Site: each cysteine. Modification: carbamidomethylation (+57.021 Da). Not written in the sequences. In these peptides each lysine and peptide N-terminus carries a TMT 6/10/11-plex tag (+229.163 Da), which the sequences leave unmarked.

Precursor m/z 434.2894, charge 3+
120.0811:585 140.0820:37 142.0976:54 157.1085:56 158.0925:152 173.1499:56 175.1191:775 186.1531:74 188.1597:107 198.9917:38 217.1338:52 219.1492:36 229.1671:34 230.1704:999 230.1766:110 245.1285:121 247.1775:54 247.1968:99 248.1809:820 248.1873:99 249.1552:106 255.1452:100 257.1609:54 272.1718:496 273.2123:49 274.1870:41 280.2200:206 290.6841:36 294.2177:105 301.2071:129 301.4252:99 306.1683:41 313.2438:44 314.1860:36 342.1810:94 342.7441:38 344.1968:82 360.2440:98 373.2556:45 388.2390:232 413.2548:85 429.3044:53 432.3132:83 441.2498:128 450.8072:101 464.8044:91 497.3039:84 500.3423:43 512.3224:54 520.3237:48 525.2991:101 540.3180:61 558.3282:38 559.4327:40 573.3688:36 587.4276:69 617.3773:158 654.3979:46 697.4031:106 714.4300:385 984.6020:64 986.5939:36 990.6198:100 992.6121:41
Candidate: KPPFVVR, 99%
Mods: only the fixed ones
Elemental formula: C57[13C]8H107N13[15N]2O12
Share of listed intensity explained: 48%
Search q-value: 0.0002
Measured neutral mass: 1299.846 Da
Order not fixed by the main ion series: none
Peak labels:
120.0811 585 F immonium
140.0820 37 none
142.0976 54 none
157.1085 56 y1-H2O
158.0925 152 y1-NH3
173.1499 56 none
175.1191 775 y1
186.1531 74 none
188.1597 107 none
198.9917 38 none
217.1338 52 none
219.1492 36 none
229.1671 34 none
230.1704 999 whole tag
230.1766 110 none
245.1285 121 none
247.1775 54 none
247.1968 99 none
248.1809 820 none
248.1873 99 none
249.1552 106 none
255.1452 100 none
257.1609 54 y2-NH3
272.1718 496 none
273.2123 49 none
274.1870 41 y2
280.2200 206 none
290.6841 36 none
294.2177 105 b1++
301.2071 129 none
301.4252 99 none
306.1683 41 none
313.2438 44 none
314.1860 36 none
342.1810 94 int(PPF)
342.7441 38 b2++
344.1968 82 int(PFV)
360.2440 98 none
373.2556 45 y3
388.2390 232 none
413.2548 85 none
429.3044 53 none
432.3132 83 none
441.2498 128 int(PPFV)
450.8072 101 none
464.8044 91 b4++
497.3039 84 none
500.3423 43 none
512.3224 54 none
520.3237 48 y4
525.2991 101 none
540.3180 61 int(PPFVV)
558.3282 38 none
559.4327 40 a1
573.3688 36 none
587.4276 69 b1
617.3773 158 y5
654.3979 46 none
697.4031 106 y6-NH3
714.4300 385 y6
984.6020 64 none
986.5939 36 none
990.6198 100 none
992.6121 41 none

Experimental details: The sample was obtained from Mus musculus. The sample: run type: fraction series; material: hippocampus; time: 12 months of age; extract: RIPA-insoluble fraction (8 M urea, 2% SDS); tmt mix: wild type and N40K transgenic; fraction: 36. The protease used was trypsin. MS/MS on Q Exactive HF, fragmentation by HCD.